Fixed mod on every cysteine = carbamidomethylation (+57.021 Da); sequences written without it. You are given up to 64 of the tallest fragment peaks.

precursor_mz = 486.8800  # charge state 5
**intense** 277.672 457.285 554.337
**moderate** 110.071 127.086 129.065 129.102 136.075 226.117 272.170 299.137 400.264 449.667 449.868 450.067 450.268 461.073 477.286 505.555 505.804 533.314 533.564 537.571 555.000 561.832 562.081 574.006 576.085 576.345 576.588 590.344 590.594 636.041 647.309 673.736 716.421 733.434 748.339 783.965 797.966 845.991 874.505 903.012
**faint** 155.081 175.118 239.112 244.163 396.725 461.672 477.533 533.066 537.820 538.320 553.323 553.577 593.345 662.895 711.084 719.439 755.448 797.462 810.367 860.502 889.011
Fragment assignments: {"110.07": "H immonium", "127.09": "internal-GP-CO", "129.07": "b2", "155.08": "internal-GP", "175.12": "y1", "239.11": "internal-TH", "272.17": "y2", "277.67": "y5++", "396.73": "y7++", "400.26": "y3", "457.29": "y4", "554.34": "y5", "636.04": "y16+++", "673.74": "y17+++", "755.45": "b14++"}
Sequences that fit:
1) AGGPQ(deam)LHLVIRRPLETHPGKPR	85%
Elemental formula: C108H180N36O28
Precursor error: -5.4 ppm
Matched intensity: 42%
Bonds covered: 10 of 21
Taxon: Homo sapiens
Precursor neutral mass: 2429.364 Da
Residues whose order the peaks leave open: A1-G2, G3-Q5, H7-L14, T16-H17

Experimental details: The origin of the sample is Homo sapiens. The proteins were cleaved with trypsin. Precursors were fragmented using HCD.